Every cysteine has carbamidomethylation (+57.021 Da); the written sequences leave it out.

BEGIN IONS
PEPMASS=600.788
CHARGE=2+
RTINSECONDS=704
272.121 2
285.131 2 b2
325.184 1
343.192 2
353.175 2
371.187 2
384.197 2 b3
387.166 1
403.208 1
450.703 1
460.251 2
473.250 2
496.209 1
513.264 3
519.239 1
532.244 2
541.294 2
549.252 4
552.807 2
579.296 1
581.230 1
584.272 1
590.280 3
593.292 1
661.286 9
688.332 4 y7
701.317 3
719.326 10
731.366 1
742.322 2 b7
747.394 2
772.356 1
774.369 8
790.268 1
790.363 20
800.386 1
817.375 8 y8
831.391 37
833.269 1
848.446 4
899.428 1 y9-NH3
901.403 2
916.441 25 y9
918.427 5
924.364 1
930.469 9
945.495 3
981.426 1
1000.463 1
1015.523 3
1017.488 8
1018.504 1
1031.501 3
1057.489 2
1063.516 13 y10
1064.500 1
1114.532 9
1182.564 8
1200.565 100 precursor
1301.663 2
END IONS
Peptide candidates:
1. HFVEGGDLGNR: high, 99%
Matched intensity: 44% | Bond coverage: 5 of 10 | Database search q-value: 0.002 | Observed mass: 1199.561 Da | Order not fixed by the main ion series: G5-D7, L8-R11
Probable co-eluting peptide: SPSVGIEENNR, charge 2, m/z 601.29; its peaks: b3 272.121, b4 371.187, y4 532.244, b6 541.294, y5 661.286, y6 774.369, y7 831.391, y9 1017.488

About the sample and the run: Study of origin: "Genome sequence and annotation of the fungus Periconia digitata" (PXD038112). The sample originates from Periconia digitata. Conditions of this sample: strain: Y3 (CNCM I-4278); material: mycelium. Digested with trypsin. Acquired on timsTOF Pro.